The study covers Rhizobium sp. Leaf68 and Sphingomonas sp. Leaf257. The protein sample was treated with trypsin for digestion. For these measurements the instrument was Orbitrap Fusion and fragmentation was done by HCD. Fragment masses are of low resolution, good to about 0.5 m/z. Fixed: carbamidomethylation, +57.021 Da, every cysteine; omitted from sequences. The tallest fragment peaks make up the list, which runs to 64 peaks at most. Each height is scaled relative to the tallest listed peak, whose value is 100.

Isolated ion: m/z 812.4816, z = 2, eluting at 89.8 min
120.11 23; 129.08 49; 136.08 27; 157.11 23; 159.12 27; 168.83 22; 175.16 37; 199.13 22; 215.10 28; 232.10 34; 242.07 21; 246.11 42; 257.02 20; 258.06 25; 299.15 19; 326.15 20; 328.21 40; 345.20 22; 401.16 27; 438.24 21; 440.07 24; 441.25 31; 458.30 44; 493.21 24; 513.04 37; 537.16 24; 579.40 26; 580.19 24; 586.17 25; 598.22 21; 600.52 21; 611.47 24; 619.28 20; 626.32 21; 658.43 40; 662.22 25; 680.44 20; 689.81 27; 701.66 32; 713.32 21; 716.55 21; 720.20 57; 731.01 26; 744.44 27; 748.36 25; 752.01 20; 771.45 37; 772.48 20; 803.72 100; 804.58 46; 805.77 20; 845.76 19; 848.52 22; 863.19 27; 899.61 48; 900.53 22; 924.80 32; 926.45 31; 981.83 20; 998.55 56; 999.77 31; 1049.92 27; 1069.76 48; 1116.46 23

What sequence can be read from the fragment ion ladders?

From precursor m/z 812.4816 and charge 2+, the neutral mass comes to 1622.949 Da.

y series (read from the C-terminus; start 19.018, water plus a proton):
y1 175.16: +156.14 = R
y2 232.10: +56.94 = G
y3 345.20: +113.10 = L/I
y4 458.30: +113.10 = L/I
y6 658.43: +200.13 = a gap that could be A + E, or L/I + S, or T + V
y7 771.45: +113.02 = L/I
y8 899.61: +128.16 = K/Q
y9 998.55: +98.94 = V
y10 1069.76: +71.21 = A
Subtract the last y ion from the whole peptide (MH+): 554.20 = a stretch that the mass alone does not identify

b-ion ladder, read starting at the N-terminus, from a single proton (1.007):
b(n) 257.02: +256.01 = possibly K/Q + K/Q
b(n) 328.21: +71.19 = A
b(n) 441.25: +113.04 = L/I
b(n) 626.32: +185.07 = a gap that could be A + N, or G + K/Q

Between the cleavages of b 441.25 and y 1069.76, by the precursor mass: 113.95 = N

Together the steps give <gap 256.01>ALNAV(K/Q)L<gap 200.13>LLGR, with each open stretch written as its mass. Any L could be I.

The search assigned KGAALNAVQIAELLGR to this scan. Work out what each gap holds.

256.01 = KGA (calculated 256.154)
200.13 = AE (calculated 200.080)
Peptide mass: 1622.947 Da (calculated).

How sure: 99%
Fragment ions: y1 = 175.16 | y2 = 232.10 | y3 = 345.20 | y4 = 458.30 | y6 = 658.43 | y7 = 771.45 | y8 = 899.61 | y9 = 998.55 | y10 = 1069.76 | y14^2 = 720.20 | y15^2 = 748.36 | b3 = 257.02 | b4 = 328.21 | b5 = 441.25 | b7 = 626.32 | y1-18 = 157.11 | y2-17 = 215.10 | precursor-18^2 = 803.72 | y7 isotope = 772.48 | y8 isotope = 900.53